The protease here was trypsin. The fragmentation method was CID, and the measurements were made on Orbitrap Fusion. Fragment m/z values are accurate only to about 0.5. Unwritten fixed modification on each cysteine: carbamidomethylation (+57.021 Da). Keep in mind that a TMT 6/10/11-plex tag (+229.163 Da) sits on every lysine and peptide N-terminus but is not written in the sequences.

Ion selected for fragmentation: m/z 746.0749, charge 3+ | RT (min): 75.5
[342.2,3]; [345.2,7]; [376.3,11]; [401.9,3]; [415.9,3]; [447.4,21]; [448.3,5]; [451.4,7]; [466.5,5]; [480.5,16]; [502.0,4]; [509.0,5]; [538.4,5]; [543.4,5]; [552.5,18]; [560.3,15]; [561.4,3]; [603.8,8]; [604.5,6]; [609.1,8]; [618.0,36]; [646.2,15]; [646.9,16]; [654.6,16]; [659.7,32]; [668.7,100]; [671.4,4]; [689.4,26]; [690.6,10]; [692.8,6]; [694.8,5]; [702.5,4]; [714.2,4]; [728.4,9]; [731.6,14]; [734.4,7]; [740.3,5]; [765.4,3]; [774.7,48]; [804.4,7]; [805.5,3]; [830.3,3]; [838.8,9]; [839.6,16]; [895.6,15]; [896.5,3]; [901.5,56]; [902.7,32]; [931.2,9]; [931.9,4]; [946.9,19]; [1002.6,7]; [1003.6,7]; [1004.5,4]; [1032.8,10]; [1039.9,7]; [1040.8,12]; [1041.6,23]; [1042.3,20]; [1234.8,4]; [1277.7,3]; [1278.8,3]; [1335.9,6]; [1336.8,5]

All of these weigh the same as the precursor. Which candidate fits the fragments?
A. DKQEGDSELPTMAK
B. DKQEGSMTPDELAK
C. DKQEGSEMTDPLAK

B = DKQEGSMTPDELAK. Matched b and y ions by option: 12 for A, 26 for B and 16 for C.

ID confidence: 0.99
Peak assignments:
668.7,b8^2
901.5,y6
774.7,b10^2
618.0,b7^2
902.7,y6 13C
659.7,b8-18^2
689.4,y4
447.4,y2
946.9,y13^2
552.5,b6^2
480.5,b4^2
560.3,y3
895.6,b12^2
376.3,y1
690.6,y4 13C
931.2,b13^2
838.8,b11^2
804.4,y5
345.2,b1
1002.6,y7
451.4,y6^2
1335.9,b8
509.0,b5^2
1336.8,b8 13C
448.3,y2 13C
543.4,y3-17
671.4,y4-18
502.0,y7^2
1234.8,b7
702.5,b2
805.5,y5 13C
415.9,b3^2
561.4,y3 13C
1277.7,y10
765.4,b10-18^2
1278.8,y10 13C